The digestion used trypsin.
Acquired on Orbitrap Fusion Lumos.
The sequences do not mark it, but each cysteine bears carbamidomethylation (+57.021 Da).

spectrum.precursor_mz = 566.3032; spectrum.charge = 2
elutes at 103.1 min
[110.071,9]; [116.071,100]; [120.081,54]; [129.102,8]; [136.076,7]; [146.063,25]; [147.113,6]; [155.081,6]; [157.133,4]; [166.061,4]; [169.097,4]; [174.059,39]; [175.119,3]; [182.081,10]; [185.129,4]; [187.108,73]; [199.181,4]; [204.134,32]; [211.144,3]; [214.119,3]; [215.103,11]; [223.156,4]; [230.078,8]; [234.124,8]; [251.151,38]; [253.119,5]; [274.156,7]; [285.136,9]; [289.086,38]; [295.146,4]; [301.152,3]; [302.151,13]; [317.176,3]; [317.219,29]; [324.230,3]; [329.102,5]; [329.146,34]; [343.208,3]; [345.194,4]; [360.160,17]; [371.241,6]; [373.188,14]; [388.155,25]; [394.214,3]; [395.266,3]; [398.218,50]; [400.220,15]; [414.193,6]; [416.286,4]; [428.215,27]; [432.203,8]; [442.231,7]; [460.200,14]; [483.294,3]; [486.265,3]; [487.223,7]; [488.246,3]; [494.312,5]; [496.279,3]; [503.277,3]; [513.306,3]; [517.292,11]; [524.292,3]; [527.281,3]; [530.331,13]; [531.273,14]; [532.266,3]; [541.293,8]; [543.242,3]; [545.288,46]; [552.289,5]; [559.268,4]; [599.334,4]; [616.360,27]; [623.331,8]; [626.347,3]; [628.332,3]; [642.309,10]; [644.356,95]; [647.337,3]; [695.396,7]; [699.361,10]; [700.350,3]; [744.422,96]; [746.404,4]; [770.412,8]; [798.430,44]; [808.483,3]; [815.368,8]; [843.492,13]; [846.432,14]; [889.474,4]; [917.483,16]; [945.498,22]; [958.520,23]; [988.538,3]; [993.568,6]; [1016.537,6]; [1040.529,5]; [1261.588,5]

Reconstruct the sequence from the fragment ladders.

With m/z 566.3032 and charge 2+, the precursor has a neutral mass of 1130.592 Da.

The y-ion series, read from the C-terminus, with a start of 19.018 (water plus a proton):
y1 116.071: +97.053 = P
y2 187.108: +71.037 = A
y ion 488.246: +301.138 = an open gap
Gap from the last y ion to MH+: 643.35 = an open gap

From a start of one proton (1.007), the b ions read from the N-terminal end:
b2 251.151: +250.144 = a gap that fits H + L/I (order open)
b3 398.218: +147.067 = F
b4 545.288: +147.070 = F
b5 644.356: +99.068 = V
b7 798.430: +154.074 = a gap that fits G + P (order open)
b8 945.498: +147.068 = F
b9 1016.537: +71.039 = A
Step from the last b ion to MH+ less water: 97.05 = P

That gives <250.144>FFV<154.074>FAP; these steps do not settle the rest.

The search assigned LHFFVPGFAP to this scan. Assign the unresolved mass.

Gap 250.144 -> LH (250.143)
Gap 154.074 -> PG (154.074)
Whole peptide: calculated 1130.591 Da, measured 1130.592.

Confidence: very strong, 99%
Annotated peaks:
- 116.071: y1
- 187.108: y2
- 488.246: y5
- 251.151: b2
- 398.218: b3
- 545.288: b4
- 644.356: b5
- 798.430: b7
- 945.498: b8
- 1016.537: b9
- 169.097: y2-H2O
- 373.188: y4-H2O
- 527.281: b4-H2O
- 626.347: b5-H2O
- 223.156: a2
- 517.292: a4
- 616.360: a5
- 988.538: a9
- 302.151: PGF internal
- 394.214: FFV internal
- 432.203: HFF internal
- 531.273: HFFV internal
- 110.071: imm H
- 120.081: imm F